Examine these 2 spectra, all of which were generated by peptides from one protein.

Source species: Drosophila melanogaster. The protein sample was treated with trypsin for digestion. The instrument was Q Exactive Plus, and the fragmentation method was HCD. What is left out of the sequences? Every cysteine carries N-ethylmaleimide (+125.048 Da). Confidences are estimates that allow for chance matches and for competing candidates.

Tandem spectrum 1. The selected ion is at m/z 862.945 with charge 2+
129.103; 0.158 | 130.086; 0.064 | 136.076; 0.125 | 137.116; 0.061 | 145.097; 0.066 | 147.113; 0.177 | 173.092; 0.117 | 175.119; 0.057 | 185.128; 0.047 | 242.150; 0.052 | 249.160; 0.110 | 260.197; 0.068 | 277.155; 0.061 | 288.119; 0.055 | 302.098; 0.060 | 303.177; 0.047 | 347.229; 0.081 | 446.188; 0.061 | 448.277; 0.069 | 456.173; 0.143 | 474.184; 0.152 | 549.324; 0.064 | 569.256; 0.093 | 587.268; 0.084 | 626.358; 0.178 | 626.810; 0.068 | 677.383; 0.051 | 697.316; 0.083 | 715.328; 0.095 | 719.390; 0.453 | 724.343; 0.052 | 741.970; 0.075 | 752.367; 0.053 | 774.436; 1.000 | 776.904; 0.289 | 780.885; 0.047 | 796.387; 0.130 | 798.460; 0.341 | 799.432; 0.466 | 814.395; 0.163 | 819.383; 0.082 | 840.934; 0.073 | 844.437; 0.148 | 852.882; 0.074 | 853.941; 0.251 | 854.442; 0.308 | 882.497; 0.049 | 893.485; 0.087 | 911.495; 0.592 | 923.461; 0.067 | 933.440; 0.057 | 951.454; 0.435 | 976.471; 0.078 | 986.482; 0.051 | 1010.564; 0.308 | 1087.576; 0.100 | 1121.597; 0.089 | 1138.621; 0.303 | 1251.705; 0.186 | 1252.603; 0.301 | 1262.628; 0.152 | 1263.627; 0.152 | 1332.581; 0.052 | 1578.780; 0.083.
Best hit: TADGQ(deam)LQVHPQTTSLK - confident, 98%
Peaks accounted for:
774.436	y7
911.495	y8
719.390	y13²⁺
951.454	b9
854.442	parent-H2O²⁺ iso1
1010.564	y9
1138.621	y10
776.904	y14²⁺
853.941	parent-H2O²⁺
1251.705	y11
626.358	y11²⁺
147.113	y1
814.395	b8
129.103	y1-H2O
474.184	b5
456.173	b5-H2O
796.387	b8-H2O
173.092	b2
715.328	b7
569.256	b6-H2O
1121.597	y10-NH3
893.485	y8-H2O
587.268	b6
1578.780	b15
697.316	b7-H2O
347.229	y3
448.277	y4
260.197	y2
923.461	a9
145.097	a2
549.324	y5
130.086	y1-NH3
446.188	a5
302.098	int(DGQ(deam))
933.440	b9-H2O
288.119	b3
242.150	int(LQ)
724.343	b14-H2O²⁺
677.383	y6
780.885	b15-H2O²⁺

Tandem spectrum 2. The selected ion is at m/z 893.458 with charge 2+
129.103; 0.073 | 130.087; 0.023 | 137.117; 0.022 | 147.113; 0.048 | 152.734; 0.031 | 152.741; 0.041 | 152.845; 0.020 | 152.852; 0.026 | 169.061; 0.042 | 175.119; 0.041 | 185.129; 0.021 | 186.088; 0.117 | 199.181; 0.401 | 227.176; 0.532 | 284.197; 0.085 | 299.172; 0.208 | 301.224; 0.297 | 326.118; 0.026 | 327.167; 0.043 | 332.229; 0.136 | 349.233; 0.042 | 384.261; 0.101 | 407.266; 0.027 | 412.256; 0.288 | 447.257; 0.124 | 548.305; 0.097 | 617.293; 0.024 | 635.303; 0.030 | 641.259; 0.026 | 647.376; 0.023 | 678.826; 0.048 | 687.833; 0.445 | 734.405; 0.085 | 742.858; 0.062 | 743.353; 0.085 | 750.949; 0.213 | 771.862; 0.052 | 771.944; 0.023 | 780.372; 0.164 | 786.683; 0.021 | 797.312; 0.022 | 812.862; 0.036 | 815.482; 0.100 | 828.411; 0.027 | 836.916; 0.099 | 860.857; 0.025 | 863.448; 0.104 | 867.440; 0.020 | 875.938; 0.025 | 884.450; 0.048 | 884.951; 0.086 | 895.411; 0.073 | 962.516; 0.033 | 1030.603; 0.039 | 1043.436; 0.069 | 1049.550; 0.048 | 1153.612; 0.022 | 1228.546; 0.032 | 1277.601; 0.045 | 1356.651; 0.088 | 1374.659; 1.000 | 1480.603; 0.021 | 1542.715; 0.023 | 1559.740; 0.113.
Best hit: ILGQPCSVESVTN(deam)GKK - confident, 99%
Peaks accounted for:
1374.659	y12
227.176	b2
687.833	y12²⁺
199.181	a2
412.256	b4
299.172	int(LGQ)
780.372	y14²⁺
332.229	y3
447.257	y4
186.088	int(GQ)
1559.740	y14
863.448	y8
384.261	a4
836.916	y15²⁺
548.305	y5
1356.651	y12-H2O
884.951	parent-NH3²⁺
284.197	b3
734.405	y7
743.353	y13-NH3²⁺
129.103	y1-H2O
742.858	y13-H2O²⁺
771.862	y14-NH3²⁺
678.826	y12-H2O²⁺
147.113	y1
884.450	parent-H2O²⁺
1049.550	y10
1277.601	y11
962.516	y9
641.259	int(PCSVE)
326.118	int(PC)
130.087	y1-NH3
647.376	y6
1542.715	y14-NH3

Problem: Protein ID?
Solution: Inositol-3-phosphate synthase (Inos, O97477).

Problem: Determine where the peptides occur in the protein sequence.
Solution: TADGQLQVHPQTTSLK (37-52), ILGQPCSVESVTNGKK (530-545).

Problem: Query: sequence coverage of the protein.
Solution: Sequence coverage: 32/565 residues, 6%.